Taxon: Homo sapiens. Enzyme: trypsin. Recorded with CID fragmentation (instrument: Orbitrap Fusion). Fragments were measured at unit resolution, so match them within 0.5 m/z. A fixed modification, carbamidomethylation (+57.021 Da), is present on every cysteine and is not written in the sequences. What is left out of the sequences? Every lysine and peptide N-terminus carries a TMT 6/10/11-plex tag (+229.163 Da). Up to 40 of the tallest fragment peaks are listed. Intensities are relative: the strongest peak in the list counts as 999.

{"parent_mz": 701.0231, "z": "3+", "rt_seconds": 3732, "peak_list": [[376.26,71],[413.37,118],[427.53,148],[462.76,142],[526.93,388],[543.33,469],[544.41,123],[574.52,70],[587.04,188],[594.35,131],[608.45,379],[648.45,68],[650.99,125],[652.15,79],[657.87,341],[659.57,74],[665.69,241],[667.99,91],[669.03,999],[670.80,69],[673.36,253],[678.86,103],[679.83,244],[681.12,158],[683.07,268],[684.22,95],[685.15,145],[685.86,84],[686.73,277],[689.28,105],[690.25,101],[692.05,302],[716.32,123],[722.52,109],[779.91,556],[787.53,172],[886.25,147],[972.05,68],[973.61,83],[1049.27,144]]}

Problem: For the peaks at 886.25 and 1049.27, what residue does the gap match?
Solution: Between the peaks lies a gap of 163.02, matching tyrosine (Y), for which the residue mass is 163.06.

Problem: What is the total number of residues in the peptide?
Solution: Number of residues: 17.

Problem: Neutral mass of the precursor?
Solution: 2100.047 Da, from (m/z − 1.00728) × 3.

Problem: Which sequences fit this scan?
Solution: {"VEGNSHAQYVEDPITGR": "almost certain"}

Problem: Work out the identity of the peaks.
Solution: 462.76 (b7++ or y12+++), 526.93 (b8++), 543.33 (y5), 544.41 (y5 isotope), 608.45 (b9++), 657.87 (b10++), 716.32 (b5), 722.52 (b11++), 779.91 (b12++), 886.25 (y8), 1049.27 (y9)